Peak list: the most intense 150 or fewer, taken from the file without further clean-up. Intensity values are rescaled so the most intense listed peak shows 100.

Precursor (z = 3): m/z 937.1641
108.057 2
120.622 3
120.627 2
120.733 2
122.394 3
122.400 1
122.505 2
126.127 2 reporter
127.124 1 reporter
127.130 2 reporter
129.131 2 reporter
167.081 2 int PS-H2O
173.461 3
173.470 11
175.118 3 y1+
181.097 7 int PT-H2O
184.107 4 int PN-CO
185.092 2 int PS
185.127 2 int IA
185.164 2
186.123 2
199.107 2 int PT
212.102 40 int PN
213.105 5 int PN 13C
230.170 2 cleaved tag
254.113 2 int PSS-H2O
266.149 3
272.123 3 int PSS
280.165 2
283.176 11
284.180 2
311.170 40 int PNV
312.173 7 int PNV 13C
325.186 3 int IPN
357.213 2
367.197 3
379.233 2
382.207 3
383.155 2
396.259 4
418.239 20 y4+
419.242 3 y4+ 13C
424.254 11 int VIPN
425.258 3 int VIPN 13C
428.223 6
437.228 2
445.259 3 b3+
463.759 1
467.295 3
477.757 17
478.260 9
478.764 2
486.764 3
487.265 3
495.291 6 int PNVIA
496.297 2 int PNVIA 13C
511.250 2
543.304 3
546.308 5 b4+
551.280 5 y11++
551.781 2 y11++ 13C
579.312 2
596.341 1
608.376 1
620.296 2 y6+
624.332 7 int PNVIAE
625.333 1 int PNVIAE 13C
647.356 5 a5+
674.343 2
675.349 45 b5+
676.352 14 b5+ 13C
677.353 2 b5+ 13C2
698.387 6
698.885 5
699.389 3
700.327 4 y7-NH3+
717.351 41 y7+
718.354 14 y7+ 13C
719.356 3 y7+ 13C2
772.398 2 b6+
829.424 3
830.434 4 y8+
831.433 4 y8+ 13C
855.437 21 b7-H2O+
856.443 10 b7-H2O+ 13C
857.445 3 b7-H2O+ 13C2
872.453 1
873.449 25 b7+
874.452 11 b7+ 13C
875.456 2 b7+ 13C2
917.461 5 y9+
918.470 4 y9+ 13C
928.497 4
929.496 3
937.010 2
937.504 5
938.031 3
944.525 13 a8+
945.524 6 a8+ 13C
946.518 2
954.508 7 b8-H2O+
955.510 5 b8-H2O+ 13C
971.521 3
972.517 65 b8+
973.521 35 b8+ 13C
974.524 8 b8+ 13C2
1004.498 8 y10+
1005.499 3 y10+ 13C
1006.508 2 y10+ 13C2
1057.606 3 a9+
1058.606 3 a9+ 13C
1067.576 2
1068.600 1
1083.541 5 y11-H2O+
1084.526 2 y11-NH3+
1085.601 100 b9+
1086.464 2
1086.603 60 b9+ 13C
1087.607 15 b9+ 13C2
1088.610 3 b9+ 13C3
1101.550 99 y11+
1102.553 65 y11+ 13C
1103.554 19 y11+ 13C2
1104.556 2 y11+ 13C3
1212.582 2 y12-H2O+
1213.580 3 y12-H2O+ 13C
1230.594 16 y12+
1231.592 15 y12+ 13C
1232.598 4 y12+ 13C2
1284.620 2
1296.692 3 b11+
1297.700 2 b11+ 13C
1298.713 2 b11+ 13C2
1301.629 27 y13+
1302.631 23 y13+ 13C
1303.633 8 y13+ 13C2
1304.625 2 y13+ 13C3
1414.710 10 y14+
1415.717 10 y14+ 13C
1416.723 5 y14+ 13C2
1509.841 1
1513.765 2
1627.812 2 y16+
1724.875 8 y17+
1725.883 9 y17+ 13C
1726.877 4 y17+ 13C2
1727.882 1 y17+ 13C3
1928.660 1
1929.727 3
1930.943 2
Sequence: [TMT6plex]-AGSTEPTVIPNVIAEPSSLPSN[Deamidated]TAAR (98%)
Modified residues: a TMT 6/10/11-plex tag on the N-terminus and deamidation on N22; Cleavages seen: 20 of 25; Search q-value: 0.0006; Protein match: Acetyl-CoA hydrolase (CTHT_0015140, G0S1X1); Neutral mass: 2808.470 Da; Order taken from the database: A1-S3, S21-N22, T23-A25

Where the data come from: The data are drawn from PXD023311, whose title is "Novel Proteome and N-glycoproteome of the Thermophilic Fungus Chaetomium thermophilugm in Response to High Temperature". The biological material was derived from Thermochaetoides thermophila. Sample conditions: strain: CGMCC 3.17990; material: mycelium; medium: CCM medium; time: 3 days growth; temperature: 30, 50 and 55 °C mixed in one TMT set; fraction: 14. Digestion protease: trypsin. Run on Q Exactive Plus, fragmented with HCD.